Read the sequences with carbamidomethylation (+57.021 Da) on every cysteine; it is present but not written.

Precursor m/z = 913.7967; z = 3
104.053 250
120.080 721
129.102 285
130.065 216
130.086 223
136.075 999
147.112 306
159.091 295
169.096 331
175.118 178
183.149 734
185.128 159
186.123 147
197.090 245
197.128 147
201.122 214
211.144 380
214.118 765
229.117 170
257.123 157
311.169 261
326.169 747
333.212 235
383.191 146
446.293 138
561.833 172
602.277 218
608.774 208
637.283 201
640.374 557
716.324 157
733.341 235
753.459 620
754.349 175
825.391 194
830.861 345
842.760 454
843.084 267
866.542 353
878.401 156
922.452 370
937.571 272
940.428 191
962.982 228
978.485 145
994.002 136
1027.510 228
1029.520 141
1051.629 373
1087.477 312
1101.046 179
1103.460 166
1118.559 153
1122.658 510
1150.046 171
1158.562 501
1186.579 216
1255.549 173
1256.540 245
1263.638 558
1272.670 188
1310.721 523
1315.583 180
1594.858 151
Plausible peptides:
- VNPIDFENSEGNLGMANAILGHLSVK (high, 99%)
Chemical formula: C119H191N33O39S; Mass error: -0.5 ppm; Share of listed intensity explained: 64%; Bonds covered: 16 of 25; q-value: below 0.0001; Protein match: Adenylosuccinate lyase (AXG93_2752s1670, A0A176VV32); Position in protein: 397-422; Neutral mass: 2738.368 Da; Residues whose order the peaks leave open: V1-N2, E7-E10, G11-L13, G14-M15, G21-H22, S24-V25
Labelled peaks:
104.053 250 imm. M
120.080 721 imm. F
129.102 285 y1-H2O
130.065 216 unknown
130.086 223 y1-NH3
136.075 999 unknown
147.112 306 y1
159.091 295 unknown
169.096 331 unknown
175.118 178 unknown
183.149 734 internal PI-CO
185.128 159 internal AI
186.123 147 a2
197.090 245 b2-NH3
197.128 147 unknown
201.122 214 internal LS
211.144 380 internal PI
214.118 765 b2
229.117 170 internal ID
257.123 157 internal ANA
311.169 261 b3
326.169 747 internal PID
333.212 235 y3
383.191 146 unknown
446.293 138 y4
561.833 172 y11^2
602.277 218 internal PIDFE
608.774 208 unknown
637.283 201 unknown
640.374 557 y6
716.324 157 internal PIDFEN
733.341 235 unknown
753.459 620 y7
754.349 175 unknown
825.391 194 unknown
830.861 345 unknown
842.760 454 y24^3
843.084 267 unknown
866.542 353 y8
878.401 156 unknown
922.452 370 unknown
937.571 272 y9
940.428 191 unknown
962.982 228 unknown
978.485 145 unknown
994.002 136 unknown
1027.510 228 y20^2
1029.520 141 unknown
1051.629 373 y10
1087.477 312 unknown
1101.046 179 y21^2
1103.460 166 unknown
1118.559 153 unknown
1122.658 510 y11
1150.046 171 y22-NH3^2
1158.562 501 y22^2
1186.579 216 unknown
1255.549 173 unknown
1256.540 245 unknown
1263.638 558 y24^2
1272.670 188 unknown
1310.721 523 y13
1315.583 180 unknown
1594.858 151 y16

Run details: Taxon: Marchantia polymorpha. Recorded for this sample: run type: fraction series; material: thallus with rhizoids; pooled conditions: Tak-1, Tak-2, Mpfer-1, Mpmri-1; extract: strong cation exchange fractionation; fraction: SCX fraction 8. Proteins were cut into peptides with trypsin. The spectra come from Q Exactive Plus, and fragmentation was by HCD.